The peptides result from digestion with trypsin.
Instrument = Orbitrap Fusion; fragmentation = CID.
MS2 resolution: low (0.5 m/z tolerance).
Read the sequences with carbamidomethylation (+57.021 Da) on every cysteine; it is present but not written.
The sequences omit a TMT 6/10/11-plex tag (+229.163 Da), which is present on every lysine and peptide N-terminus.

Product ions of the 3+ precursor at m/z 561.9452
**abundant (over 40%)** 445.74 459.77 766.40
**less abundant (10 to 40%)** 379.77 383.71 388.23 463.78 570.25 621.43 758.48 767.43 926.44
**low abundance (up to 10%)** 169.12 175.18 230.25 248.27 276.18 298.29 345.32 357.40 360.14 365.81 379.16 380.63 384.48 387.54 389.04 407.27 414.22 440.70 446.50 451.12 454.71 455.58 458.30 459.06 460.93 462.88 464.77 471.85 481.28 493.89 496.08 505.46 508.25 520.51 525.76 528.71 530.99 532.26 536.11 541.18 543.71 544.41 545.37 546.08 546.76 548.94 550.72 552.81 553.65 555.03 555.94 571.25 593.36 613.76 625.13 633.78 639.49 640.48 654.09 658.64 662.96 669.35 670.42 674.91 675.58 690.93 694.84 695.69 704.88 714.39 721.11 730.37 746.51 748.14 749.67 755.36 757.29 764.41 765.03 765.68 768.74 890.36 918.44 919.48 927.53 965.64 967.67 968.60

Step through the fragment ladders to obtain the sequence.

The precursor m/z of 561.9452 at charge 3+ translates to a neutral mass of 1682.814 Da.

We read the y series from the C-terminus, starting from water plus a proton (19.018):
y? 407.27: +388.25 = a gap of unknown composition
y? 570.25: +162.98 = Y
y? 669.35: +99.10 = V
y? 766.40: +97.05 = P
y? 926.44: +160.04 = C(+57.02)
Delta mass, final y ion to intact peptide (MH+): 757.38 = a gap of unknown composition

Starting from a proton (1.007), the b series reads from the N-terminus:
b1 345.32: +344.31 = D with the terminal +229.16
b2 458.30: +112.98 = L/I
b3 621.43: +163.13 = Y
b4 758.48: +137.05 = H
b5 918.44: +159.96 = C(+57.02)

What the steps support is DLYHCPVY[388.25]; they leave the rest open. I and L are not distinguished.

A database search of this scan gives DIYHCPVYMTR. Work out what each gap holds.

The gap of 388.25 is MTR, calculated 388.189.
The peptide's calculated mass is 1682.811 Da.

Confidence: confident, 99%
What each peak is: 345.32: b1; 379.77: b4^2; 383.71: y6^2; 407.27: y3; 458.30: b2; 459.77: b5^2; 463.78: y7^2; 508.25: b6^2; 532.26: y8^2; 570.25: y4; 571.25: y4 isotope; 621.43: b3; 639.49: b8^2; 669.35: y5; 730.37: a4; 758.48: b4; 766.40: y6; 767.43: y6 isotope; 918.44: b5; 919.48: b5 isotope; 926.44: y7; 927.53: y7 isotope